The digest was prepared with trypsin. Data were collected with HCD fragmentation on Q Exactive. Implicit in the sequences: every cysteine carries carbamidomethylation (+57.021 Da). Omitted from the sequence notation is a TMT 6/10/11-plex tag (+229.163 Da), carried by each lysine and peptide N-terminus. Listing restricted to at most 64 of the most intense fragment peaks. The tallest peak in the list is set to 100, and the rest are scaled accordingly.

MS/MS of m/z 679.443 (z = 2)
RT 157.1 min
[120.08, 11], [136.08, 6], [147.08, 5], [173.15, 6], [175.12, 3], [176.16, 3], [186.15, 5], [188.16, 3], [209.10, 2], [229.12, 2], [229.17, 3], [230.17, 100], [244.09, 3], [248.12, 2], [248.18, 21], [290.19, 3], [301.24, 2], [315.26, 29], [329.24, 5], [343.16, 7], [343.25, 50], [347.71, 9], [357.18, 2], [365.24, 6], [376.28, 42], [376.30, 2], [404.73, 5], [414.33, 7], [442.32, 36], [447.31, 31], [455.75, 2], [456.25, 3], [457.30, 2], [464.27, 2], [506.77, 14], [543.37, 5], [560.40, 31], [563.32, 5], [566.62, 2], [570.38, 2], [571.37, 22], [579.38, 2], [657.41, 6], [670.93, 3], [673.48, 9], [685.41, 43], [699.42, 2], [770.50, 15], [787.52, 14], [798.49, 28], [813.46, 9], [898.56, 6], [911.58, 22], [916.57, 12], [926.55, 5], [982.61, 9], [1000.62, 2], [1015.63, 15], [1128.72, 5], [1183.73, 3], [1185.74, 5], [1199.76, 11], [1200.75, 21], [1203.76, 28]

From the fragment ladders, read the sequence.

The precursor at m/z 679.443 with charge 2+ has a neutral mass of 1356.871 Da.

y ladder as read from the C-terminus, with water plus a proton (19.018) as the base:
y1 376.28: +357.26 = K(+229.16)
y2 447.31: +71.03 = A
y3 560.40: +113.09 = L/I
y4 673.48: +113.08 = L/I
y5 787.52: +114.04 = N
y6 916.57: +129.05 = E
y7 1015.63: +99.06 = V
The gap from the last y ion to the whole peptide (MH+) is 342.25, which corresponds to L/I with the terminal +229.16

b ladder from the N-terminus, baseline proton = 1.007:
b1 343.25: +342.24 = L/I with the terminal +229.16
b2 442.32: +99.07 = V
b3 571.37: +129.05 = E
b4 685.41: +114.04 = N
b5 798.49: +113.08 = L/I
b6 911.58: +113.09 = L/I
b7 982.61: +71.03 = A
(MH+ - H2O) less the final b ion: 357.26 = K(+229.16)

The match is the peptide LVENILAK. Its calculated mass is 1356.875 Da. The ladders do not distinguish L from I.

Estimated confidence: secure
Labelled peaks:
* 376.28 = y1
* 447.31 = y2
* 560.40 = y3
* 673.48 = y4
* 787.52 = y5
* 916.57 = y6
* 1015.63 = y7
* 343.25 = b1
* 442.32 = b2
* 571.37 = b3
* 685.41 = b4
* 798.49 = b5
* 911.58 = b6
* 982.61 = b7
* 770.50 = y5-NH3
* 898.56 = y6-H2O
* 315.26 = a1
* 414.33 = a2
* 543.37 = a3
* 657.41 = a4
* 670.93 = precursor-NH3++
* 229.12 = int VE
* 244.09 = int EN
* 343.16 = int VEN
* 357.18 = int ENI
* 230.17 = cleaved tag